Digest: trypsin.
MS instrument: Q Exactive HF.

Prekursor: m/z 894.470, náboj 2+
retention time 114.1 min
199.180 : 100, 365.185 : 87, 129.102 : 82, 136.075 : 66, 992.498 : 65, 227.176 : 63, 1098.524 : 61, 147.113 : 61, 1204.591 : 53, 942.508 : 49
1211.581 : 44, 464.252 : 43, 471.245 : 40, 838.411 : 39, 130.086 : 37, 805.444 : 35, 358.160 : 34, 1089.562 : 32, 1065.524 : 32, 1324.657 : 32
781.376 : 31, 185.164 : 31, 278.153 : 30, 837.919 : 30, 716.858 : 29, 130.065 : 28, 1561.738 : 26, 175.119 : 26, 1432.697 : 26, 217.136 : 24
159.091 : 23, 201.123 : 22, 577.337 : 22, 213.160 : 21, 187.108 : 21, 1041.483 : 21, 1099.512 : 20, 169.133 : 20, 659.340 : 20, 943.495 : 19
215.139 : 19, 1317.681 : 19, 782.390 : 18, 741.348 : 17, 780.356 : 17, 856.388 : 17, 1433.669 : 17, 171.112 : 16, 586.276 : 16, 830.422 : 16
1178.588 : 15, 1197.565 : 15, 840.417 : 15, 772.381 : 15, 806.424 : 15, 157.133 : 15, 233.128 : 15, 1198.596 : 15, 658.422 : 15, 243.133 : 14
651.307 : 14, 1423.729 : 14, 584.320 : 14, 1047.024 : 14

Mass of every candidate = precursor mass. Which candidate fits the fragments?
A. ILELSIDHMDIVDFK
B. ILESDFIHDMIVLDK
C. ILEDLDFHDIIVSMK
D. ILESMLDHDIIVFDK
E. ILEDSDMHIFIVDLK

Answer C: ILEDLDFHDIIVSMK.

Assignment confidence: very strong, 99%
Fragment ions: y1-H2O 129.102 | y1-NH3 130.086 | y1 147.113 | IV-CO internal 185.164 | VS internal 187.108 | a2 199.180 | IV internal 213.160 | LE-CO internal 215.139 | b2 227.176 | LE internal 243.133 | y2 278.153 | LED internal 358.160 | y3 365.185 | y4 464.252 | b4 471.245 | y5 577.337 | b5 584.320 | y11^2 659.340 | y12^2 716.858 | y13-H2O^2 772.381 | y13^2 781.376 | y7 805.444 | y14^2 837.919 | y8 942.508 | y9 1089.562 | b9 1098.524 | y10 1204.591 | b10 1211.581 | y11 1317.681 | b11 1324.657 | b12 1423.729 | y12 1432.697 | y13 1561.738